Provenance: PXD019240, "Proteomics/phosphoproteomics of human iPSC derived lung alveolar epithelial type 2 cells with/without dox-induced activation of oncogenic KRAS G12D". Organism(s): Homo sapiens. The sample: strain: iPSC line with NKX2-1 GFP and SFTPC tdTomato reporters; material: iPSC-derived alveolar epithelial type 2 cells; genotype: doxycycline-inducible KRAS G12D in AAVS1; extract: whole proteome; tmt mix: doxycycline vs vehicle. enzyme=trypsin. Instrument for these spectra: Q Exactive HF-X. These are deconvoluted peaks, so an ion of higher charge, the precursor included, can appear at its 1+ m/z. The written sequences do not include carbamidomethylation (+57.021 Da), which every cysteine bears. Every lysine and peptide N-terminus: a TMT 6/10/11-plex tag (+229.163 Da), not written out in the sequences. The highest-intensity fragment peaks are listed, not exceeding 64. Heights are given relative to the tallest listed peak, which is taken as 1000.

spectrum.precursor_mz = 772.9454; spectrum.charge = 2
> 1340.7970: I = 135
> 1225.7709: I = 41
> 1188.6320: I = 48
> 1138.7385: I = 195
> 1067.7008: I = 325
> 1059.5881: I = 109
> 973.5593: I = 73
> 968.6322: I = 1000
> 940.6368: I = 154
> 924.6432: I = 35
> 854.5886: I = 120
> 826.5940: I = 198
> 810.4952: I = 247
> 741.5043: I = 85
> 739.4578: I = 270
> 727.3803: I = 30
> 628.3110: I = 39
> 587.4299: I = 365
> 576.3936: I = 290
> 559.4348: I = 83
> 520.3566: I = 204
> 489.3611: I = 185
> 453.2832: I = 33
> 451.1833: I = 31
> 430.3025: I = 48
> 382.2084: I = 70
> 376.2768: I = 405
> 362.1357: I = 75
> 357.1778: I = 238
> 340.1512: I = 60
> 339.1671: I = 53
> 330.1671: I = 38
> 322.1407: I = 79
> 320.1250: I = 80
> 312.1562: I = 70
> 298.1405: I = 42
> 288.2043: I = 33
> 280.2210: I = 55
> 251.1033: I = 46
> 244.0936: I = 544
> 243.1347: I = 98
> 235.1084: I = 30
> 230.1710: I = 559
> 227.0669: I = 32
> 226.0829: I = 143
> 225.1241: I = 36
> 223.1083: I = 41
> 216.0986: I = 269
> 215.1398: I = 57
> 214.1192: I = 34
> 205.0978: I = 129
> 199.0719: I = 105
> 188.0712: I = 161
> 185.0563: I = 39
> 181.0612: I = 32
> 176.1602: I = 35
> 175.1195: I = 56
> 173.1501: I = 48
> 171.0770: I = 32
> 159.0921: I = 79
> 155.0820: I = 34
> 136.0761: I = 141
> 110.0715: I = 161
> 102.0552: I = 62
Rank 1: KPGINVASDW
Estimated confidence: 99%
Calculated mass: 1543.8764 Da; Precursor mass error: -0.1 ppm; Intensity explained: 42%; Bond coverage: 8 of 9; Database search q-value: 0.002; Protein's organism: Homo sapiens; Order not fixed by the main ion series: P2-G3
Ions assigned:
> 1340.7970: I = 135 "b9"
> 1225.7709: I = 41 "b8"
> 1188.6320: I = 48 "unassigned"
> 1138.7385: I = 195 "b7"
> 1067.7008: I = 325 "b6"
> 1059.5881: I = 109 "unassigned"
> 973.5593: I = 73 "unassigned"
> 968.6322: I = 1000 "b5"
> 940.6368: I = 154 "a5"
> 924.6432: I = 35 "unassigned"
> 854.5886: I = 120 "b4"
> 826.5940: I = 198 "a4"
> 810.4952: I = 247 "unassigned"
> 741.5043: I = 85 "b3"
> 739.4578: I = 270 "unassigned"
> 727.3803: I = 30 "unassigned"
> 628.3110: I = 39 "unassigned"
> 587.4299: I = 365 "b1"
> 576.3936: I = 290 "unassigned"
> 559.4348: I = 83 "a1"
> 520.3566: I = 204 "unassigned"
> 489.3611: I = 185 "unassigned"
> 453.2832: I = 33 "unassigned"
> 451.1833: I = 31 "unassigned"
> 430.3025: I = 48 "unassigned"
> 382.2084: I = 70 "int PGIN"
> 376.2768: I = 405 "unassigned"
> 362.1357: I = 75 "unassigned"
> 357.1778: I = 238 "unassigned"
> 340.1512: I = 60 "unassigned"
> 339.1671: I = 53 "unassigned"
> 330.1671: I = 38 "unassigned"
> 322.1407: I = 79 "unassigned"
> 320.1250: I = 80 "y2"
> 312.1562: I = 70 "unassigned"
> 298.1405: I = 42 "unassigned"
> 288.2043: I = 33 "unassigned"
> 280.2210: I = 55 "unassigned"
> 251.1033: I = 46 "unassigned"
> 244.0936: I = 544 "unassigned"
> 243.1347: I = 98 "unassigned"
> 235.1084: I = 30 "unassigned"
> 230.1710: I = 559 "tag ion"
> 227.0669: I = 32 "unassigned"
> 226.0829: I = 143 "unassigned"
> 225.1241: I = 36 "unassigned"
> 223.1083: I = 41 "unassigned"
> 216.0986: I = 269 "unassigned"
> 215.1398: I = 57 "unassigned"
> 214.1192: I = 34 "unassigned"
> 205.0978: I = 129 "y1"
> 199.0719: I = 105 "unassigned"
> 188.0712: I = 161 "unassigned"
> 185.0563: I = 39 "unassigned"
> 181.0612: I = 32 "unassigned"
> 176.1602: I = 35 "unassigned"
> 175.1195: I = 56 "unassigned"
> 173.1501: I = 48 "unassigned"
> 171.0770: I = 32 "unassigned"
> 159.0921: I = 79 "W immonium"
> 155.0820: I = 34 "unassigned"
> 136.0761: I = 141 "unassigned"
> 110.0715: I = 161 "unassigned"
> 102.0552: I = 62 "unassigned"